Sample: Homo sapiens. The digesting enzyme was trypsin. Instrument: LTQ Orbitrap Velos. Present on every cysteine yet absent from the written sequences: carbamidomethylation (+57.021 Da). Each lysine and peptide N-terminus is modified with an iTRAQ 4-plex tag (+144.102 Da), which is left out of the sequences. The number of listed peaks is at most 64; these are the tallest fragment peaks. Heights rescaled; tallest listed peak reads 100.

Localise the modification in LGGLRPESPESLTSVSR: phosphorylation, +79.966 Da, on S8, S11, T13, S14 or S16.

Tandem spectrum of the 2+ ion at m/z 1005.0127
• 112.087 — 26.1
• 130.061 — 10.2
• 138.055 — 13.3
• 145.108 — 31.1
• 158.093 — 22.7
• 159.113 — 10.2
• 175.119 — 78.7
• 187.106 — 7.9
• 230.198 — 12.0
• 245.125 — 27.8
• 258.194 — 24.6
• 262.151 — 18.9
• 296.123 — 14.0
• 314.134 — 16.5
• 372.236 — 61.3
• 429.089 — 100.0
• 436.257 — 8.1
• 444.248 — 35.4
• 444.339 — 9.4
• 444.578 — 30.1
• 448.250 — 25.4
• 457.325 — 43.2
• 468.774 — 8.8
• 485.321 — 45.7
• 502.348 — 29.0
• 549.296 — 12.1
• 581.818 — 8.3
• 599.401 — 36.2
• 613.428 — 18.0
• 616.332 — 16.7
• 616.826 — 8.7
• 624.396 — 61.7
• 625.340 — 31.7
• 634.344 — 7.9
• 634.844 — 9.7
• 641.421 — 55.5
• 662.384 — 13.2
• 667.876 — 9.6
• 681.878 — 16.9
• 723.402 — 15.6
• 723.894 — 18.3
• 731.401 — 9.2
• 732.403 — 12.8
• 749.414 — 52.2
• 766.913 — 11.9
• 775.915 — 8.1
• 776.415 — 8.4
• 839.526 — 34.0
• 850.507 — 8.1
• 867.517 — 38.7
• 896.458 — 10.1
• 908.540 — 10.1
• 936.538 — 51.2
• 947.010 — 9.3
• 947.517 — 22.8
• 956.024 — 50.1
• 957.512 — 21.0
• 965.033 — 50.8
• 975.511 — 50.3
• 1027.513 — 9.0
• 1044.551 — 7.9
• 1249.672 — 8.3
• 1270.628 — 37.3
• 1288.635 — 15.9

Supporting ion data: y7 at 749.414 and y9 at 975.511. Fit: S8, not S11. The ions y6 at 662.384, y7 at 749.414 and y9 at 975.511 fit S8 and not T13. S8 accounts for y4 at 448.250, y7 at 749.414 and y9 at 975.511, which S14 cannot do. Site assignment: S8 (LGGLRPES(ph)PESLTSVSR).

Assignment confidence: high, 99%
Explained peaks: y1 175.12, b5-NH3 624.40, b3 372.24, b5 641.42, y7 749.41, b8-H3PO4 936.54, y9 975.51, parent-H3PO4^2+ 956.02, b4 485.32, a4 457.33, b7 867.52, y12-H3PO4 1270.63, a7 839.53, b11-H3PO4^2+ 625.34, cleaved tag 145.11, y2-NH3 245.13, imm(R-NH3) 112.09, y4 448.25, b1 258.19, y1-NH3 158.09, y2 262.15, a5 613.43, b12-H3PO4^2+ 681.88, int. PES 314.13, int. PES-H2O 296.12, y6 662.38, y5 549.30, a1 230.20, int. SV-CO 159.11, y7-H2O 731.40, b8-H3PO4^2+ 468.77, b14-H3PO4^2+ 13C 776.42, b11-H3PO4 1249.67, b10-H3PO4^2+ 581.82, b14-H3PO4^2+ 775.92, int. SV 187.11